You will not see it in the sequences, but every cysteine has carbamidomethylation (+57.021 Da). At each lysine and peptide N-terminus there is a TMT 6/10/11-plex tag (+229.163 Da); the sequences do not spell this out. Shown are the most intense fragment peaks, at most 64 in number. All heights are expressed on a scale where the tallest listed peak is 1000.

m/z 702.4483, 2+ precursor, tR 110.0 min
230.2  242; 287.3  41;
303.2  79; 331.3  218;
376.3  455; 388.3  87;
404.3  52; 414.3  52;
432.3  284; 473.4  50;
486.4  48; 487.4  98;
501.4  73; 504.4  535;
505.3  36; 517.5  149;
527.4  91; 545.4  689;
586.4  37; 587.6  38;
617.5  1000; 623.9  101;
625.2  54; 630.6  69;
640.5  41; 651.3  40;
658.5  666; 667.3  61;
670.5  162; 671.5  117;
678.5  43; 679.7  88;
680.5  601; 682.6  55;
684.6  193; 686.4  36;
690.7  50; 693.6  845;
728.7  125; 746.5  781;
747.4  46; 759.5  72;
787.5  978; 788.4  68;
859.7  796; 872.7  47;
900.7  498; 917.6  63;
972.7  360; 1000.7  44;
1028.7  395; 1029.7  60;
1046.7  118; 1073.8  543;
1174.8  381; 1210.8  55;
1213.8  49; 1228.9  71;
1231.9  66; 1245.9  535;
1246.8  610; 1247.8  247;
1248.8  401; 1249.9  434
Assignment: TTLLELQK 99%
PTMs: only the fixed ones
Formula: C58[13C]8H116N12[15N]2O18
Mass error: +1.4 ppm
Bonds covered: 7 of 7
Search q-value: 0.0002
From protein: Ubiquitin carboxyl-terminal hydrolase 34 (USP34, Q70CQ2)
Organism: Homo sapiens
Measured neutral mass: 1402.882 Da
Order not shown by the fragments: none
Interpreted peaks:
y3+: 617.5
b5+: 787.5
parent-H2O++: 693.6
y5+: 859.7
y4+: 746.5
b3+: 545.4
b4+: 658.5
y7+: 1073.8
y2+: 504.4
b6+: 900.7
y1+: 376.3
b7+: 1028.7
y6+: 972.7
b2+: 432.3
b1+: 331.3
a3+: 517.5
b3-H2O+: 527.4
a1+: 303.2
a5+: 759.5
a4+: 630.6
b5+ isotope: 788.4
b7+ isotope: 1029.7
b2-H2O+: 414.3
a2+: 404.3
y2-H2O+: 486.4
a6+: 872.7
y4+ isotope: 747.4
a7+: 1000.7
b4-H2O+: 640.5
y2+ isotope: 505.3

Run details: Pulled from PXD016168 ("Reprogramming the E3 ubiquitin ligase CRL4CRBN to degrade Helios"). Species sampled: Homo sapiens. Sample details: run type: fraction series; strain: Jurkat; material: cells; health: T-cell acute lymphoblastic leukemia cell line; time: 4 hours; tmt channels: vehicle (DMSO) x3, ALV1 1 µM, ALV2 1 µM; fraction: 16. Digestion enzyme: trypsin. Fragmentation by CID; spectra measured on Orbitrap Fusion Lumos. Low-resolution MS/MS; allow 0.5 m/z on fragment masses.